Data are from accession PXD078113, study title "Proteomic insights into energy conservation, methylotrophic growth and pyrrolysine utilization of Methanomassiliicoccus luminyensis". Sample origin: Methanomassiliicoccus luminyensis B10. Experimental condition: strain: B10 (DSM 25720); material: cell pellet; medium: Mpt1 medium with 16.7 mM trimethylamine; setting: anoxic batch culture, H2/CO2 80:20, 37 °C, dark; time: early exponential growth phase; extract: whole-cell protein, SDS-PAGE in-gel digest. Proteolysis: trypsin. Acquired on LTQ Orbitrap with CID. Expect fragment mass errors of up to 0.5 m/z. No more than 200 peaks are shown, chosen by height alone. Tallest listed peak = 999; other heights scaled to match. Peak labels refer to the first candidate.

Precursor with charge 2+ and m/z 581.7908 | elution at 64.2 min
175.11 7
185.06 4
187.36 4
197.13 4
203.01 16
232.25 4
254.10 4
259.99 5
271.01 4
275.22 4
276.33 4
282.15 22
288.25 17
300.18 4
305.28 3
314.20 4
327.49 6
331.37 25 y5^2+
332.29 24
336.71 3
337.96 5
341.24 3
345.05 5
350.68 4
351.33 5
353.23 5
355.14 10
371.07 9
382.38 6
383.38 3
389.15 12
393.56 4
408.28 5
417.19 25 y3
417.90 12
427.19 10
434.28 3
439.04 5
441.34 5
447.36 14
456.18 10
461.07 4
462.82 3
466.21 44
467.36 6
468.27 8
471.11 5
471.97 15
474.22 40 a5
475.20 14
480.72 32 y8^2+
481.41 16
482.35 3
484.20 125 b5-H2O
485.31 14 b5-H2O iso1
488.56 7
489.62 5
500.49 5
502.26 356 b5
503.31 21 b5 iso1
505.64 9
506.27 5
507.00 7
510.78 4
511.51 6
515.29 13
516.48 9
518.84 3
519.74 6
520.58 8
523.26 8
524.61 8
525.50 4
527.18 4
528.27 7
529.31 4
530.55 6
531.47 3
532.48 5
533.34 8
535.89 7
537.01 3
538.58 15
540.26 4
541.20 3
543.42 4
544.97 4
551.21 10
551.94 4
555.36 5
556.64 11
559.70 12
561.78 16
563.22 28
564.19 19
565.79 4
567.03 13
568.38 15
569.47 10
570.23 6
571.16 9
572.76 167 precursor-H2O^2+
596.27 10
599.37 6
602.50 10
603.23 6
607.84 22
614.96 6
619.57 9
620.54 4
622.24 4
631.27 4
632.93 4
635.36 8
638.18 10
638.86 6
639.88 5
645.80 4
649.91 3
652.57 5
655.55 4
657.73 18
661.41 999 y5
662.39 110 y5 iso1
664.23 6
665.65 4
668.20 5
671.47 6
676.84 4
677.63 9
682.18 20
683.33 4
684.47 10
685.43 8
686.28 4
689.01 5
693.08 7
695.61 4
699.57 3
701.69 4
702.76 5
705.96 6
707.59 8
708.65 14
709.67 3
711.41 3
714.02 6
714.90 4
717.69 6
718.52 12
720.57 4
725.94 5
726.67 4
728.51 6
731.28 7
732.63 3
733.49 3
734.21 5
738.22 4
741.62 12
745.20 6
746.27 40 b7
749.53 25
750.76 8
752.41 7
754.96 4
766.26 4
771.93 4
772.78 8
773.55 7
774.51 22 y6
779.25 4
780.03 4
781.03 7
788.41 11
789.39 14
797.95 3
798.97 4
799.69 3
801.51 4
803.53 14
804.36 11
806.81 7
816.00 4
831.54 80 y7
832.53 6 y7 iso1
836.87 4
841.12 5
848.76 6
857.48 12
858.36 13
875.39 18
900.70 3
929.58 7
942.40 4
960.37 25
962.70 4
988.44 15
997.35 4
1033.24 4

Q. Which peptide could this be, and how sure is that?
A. SDEGLPFELR, 99%

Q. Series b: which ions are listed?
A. b5 and b7.

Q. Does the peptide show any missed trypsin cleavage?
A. No.

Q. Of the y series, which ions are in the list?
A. y3, y5, y6, y7 and y8.

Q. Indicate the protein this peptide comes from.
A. McrA (mcrA, G3EKH7), residues 138 to 147; it is shared, with other genes numbering 2.